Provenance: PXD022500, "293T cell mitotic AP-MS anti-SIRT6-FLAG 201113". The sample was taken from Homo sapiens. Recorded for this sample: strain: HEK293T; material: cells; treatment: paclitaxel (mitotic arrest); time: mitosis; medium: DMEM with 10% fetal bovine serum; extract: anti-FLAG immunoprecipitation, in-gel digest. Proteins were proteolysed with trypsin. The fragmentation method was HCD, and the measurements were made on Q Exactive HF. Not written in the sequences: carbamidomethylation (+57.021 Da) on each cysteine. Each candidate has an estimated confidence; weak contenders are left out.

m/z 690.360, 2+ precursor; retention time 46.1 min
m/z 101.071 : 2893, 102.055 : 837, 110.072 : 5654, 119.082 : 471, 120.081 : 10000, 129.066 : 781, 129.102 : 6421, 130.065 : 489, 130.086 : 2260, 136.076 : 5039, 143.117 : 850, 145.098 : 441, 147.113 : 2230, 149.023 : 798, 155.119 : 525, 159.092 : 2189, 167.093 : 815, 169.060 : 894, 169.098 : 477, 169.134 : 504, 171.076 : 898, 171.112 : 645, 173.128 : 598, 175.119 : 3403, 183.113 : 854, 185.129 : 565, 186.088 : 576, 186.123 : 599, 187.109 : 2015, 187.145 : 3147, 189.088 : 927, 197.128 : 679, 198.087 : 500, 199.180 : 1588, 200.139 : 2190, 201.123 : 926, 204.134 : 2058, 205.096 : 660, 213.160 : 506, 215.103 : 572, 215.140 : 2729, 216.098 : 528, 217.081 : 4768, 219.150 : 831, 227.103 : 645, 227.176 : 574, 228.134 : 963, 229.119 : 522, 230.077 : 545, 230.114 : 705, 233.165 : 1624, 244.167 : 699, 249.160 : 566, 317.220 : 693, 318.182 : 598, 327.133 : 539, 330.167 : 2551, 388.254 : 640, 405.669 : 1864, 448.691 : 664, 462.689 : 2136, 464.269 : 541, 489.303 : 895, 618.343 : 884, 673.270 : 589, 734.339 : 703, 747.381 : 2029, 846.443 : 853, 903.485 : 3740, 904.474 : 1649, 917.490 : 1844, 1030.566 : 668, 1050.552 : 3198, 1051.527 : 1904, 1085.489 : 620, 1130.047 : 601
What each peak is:
147.113: y1
204.134: y2
317.220: y3
388.254: y4
489.303: y5
618.343: y6
747.381: y7
846.443: y8
903.485: y9
1050.552: y10
217.081: b2
330.167: b3
129.102: y1-18
130.086: y1-17
186.123: y2-18
187.109: y2-17
189.088: a2
318.182: IFG internal
102.055: immonium E
120.081: immonium F
Hits:
1. TDIFGVEETAIGK, firm, 99%
Modified residues: none
Molecular formula: C61H98N14O22
Calculated monoisotopic mass: 1378.6980 Da
Matched intensity: 42%
Bonds covered: 11 of 12
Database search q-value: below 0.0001
Source protein: Splicing factor 3A subunit 1 (SF3A1, Q15459)
Position in protein: 474-486
Observed mass: 1378.705 Da
Stretches of unproven order: T1-D2